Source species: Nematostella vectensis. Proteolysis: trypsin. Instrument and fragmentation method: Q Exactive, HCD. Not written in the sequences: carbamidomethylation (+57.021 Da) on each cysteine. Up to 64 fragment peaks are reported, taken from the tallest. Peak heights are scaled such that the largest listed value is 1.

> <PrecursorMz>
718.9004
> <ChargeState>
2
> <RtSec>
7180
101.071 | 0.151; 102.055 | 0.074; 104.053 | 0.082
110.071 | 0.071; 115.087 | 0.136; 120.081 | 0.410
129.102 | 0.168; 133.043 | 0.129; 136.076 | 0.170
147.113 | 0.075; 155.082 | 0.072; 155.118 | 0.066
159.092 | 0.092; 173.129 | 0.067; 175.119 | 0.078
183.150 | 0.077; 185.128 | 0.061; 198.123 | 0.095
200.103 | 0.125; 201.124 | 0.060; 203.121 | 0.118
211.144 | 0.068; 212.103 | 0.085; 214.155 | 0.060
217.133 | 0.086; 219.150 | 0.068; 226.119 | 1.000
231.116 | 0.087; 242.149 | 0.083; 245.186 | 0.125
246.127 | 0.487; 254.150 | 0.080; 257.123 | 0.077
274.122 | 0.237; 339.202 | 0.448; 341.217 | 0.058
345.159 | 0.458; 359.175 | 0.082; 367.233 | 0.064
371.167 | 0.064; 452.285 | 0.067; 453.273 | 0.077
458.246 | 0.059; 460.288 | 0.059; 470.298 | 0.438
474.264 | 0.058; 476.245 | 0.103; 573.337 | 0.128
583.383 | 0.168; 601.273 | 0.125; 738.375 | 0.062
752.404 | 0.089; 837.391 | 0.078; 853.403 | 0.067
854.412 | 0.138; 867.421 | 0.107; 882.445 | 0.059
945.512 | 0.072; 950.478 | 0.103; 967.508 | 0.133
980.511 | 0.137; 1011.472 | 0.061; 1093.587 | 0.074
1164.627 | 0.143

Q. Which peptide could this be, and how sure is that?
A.
* MVQQNPGVLPQLL, confident

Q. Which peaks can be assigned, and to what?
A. immonium Q (101.07), immonium M (104.05), a2 (203.12), b2 (231.12), y2 (245.19), int PGV (254.15), int LPQ (339.20), b3 (359.18), int PGVL (367.23), int QQN (371.17), y4-18 (452.29), y4-17 (453.27), y4 (470.30), y5 (583.38), b5 (601.27), b8-17 (837.39), b8 (854.41), b9-17 (950.48), b9 (967.51)

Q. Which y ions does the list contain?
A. y2, y4 and y5.

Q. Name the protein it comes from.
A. UV excision repair protein RAD23 (NEMVEDRAFT_v1g246958, A7SRL4), residues 245 to 257.

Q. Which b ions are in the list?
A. b2, b3, b5, b8 and b9.

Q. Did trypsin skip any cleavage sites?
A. Zero.